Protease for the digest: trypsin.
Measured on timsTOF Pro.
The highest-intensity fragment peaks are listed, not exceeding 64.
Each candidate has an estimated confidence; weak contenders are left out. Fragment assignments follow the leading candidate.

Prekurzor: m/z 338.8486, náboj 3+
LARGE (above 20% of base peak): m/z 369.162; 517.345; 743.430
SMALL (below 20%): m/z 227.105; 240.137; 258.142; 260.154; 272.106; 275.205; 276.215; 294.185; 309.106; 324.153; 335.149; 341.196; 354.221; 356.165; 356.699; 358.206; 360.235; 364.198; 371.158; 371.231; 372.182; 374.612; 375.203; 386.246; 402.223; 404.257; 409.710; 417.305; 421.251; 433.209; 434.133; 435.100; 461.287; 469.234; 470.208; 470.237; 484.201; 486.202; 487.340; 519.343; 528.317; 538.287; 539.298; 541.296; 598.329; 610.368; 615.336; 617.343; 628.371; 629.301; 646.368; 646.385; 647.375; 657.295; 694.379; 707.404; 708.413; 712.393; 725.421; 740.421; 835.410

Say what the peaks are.
275.205  y2+
404.257  y3+
646.385  y5+
743.430  y6+
272.106  b2+
369.162  b3+
386.246  y3-H2O+
628.371  y5-H2O+
725.421  y6-H2O+
371.231  int(LEK)
469.234  int(PELE)
694.379  int(PPELEK)

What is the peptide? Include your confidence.
C(+71.04)PPELEKK
Confidence: 95%
Close rivals: nothing close